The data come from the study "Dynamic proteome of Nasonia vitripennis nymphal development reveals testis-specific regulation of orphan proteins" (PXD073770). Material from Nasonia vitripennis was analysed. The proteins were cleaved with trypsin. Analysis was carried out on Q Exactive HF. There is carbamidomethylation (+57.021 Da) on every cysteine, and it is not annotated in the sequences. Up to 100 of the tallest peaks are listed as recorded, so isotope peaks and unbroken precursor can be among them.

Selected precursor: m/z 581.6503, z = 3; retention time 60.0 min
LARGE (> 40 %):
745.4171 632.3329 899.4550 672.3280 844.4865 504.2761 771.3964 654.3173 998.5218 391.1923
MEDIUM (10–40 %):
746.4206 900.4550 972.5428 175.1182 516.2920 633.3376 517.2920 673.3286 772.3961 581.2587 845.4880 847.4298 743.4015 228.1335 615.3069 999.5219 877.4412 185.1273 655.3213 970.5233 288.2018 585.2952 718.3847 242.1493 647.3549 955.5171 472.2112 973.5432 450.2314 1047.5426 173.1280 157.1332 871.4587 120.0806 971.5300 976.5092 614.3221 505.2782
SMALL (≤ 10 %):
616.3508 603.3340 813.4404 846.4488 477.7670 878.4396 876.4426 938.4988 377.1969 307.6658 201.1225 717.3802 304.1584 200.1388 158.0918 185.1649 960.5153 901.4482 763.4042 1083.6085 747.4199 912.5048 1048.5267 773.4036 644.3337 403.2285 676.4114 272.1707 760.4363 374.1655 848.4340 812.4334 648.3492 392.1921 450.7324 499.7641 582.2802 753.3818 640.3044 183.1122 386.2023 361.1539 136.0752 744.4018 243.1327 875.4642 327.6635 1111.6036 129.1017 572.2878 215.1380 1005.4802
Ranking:
* ERADLSVQVIQLSER: 0.98
Modifications: none
Chemical formula: C73H127N23O26
Cleavages seen: 11 of 14
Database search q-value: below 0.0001
Protein: Paramyosin (100114679, A0A7M7H8N9)
Protein positions: 63-77
Organism: Nasonia vitripennis
Neutral mass: 1741.929 Da
Order not shown by the fragments: E1-D4
Fragment matches: 158.0918 y1-NH3, 173.1280 internal LS-CO, 175.1182 y1, 183.1122 internal LS-H2O, 200.1388 internal VQ-CO, 201.1225 internal LS, 228.1335 internal VQ, 242.1493 internal IQ, 304.1584 y2, 307.6658 y5-H2O 2+, 327.6635 b6-H2O 2+, 374.1655 y3-NH3, 377.1969 b7-H2O 2+, 386.2023 b7 2+, 391.1923 y3, 392.1921 y3 M+1, 450.2314 b8 2+, 450.7324 b8 2+ M+1, 472.2112 b4, 477.7670 y8-H2O 2+, 499.7641 b9 2+, 504.2761 y4, 505.2782 y4 M+1, 585.2952 b5, 614.3221 y5-H2O, 615.3069 y5-NH3, 632.3329 y5, 633.3376 y5 M+1, 644.3337 a6, 654.3173 b6-H2O, 655.3213 b6-H2O M+1, 672.3280 b6, 673.3286 b6 M+1, 743.4015 a7, 744.4018 a7 M+1, 745.4171 y6, 746.4206 y6 M+1, 747.4199 y6 M+2, 753.3818 b7-H2O, 771.3964 b7, 772.3961 b7 M+1, 773.4036 b7 M+2, 844.4865 y7, 845.4880 y7 M+1, 871.4587 a8, 899.4550 b8, 900.4550 b8 M+1, 955.5171 y8-NH3, 970.5233 a9, 971.5300 a9 M+1, 972.5428 y8, 973.5432 y8 M+1, 998.5218 b9, 999.5219 b9 M+1, 1083.6085 a10, 1111.6036 b10